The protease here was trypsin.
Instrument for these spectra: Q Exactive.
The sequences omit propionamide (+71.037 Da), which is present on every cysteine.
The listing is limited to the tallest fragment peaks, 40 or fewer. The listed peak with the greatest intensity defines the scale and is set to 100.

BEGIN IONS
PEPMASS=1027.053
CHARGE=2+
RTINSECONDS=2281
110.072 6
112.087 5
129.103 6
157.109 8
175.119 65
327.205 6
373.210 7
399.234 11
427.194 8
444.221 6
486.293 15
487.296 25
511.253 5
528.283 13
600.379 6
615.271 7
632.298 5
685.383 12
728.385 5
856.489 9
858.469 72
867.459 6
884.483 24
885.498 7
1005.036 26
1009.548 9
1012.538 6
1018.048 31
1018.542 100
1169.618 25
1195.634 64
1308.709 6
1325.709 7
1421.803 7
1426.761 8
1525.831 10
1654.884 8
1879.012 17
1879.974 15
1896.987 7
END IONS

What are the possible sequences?
RIEEVTGVPVDIISTGPDR
Confidence: 99%

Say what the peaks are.
Imm-R-NH3 = 112.087 | y_1-H2O = 157.109 | y_1 = 175.119 | b_3 = 399.234 | y_4-NH3 = 427.194 | y_4 = 444.221 | b_4-NH3 = 511.253 | b_4 = 528.283 | y_6-NH3 = 615.271 | y_6 = 632.298 | b_6 = 728.385 | a_8 = 856.489 | y_8 = 858.469 | b_8-NH3 = 867.459 | b_8 = 884.483 | prec-H2O^2 = 1018.048 | prec-NH3^2 = 1018.542 | y_11 = 1169.618 | b_11 = 1195.634 | b_12 = 1308.709 | y_13 = 1325.709 | b_13 = 1421.803 | y_14 = 1426.761 | y_15 = 1525.831 | y_16 = 1654.884 | b_18 = 1879.012 | y_18-NH3 = 1879.974 | y_18 = 1896.987

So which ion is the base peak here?
The ion at m/z 1018.542 is prec-NH3^2, corresponding to the whole peptide after loss of ammonia.

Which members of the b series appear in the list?
b3, b4, b6, b8, b11, b12, b13 and b18.

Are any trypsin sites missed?
missed=1; after R1.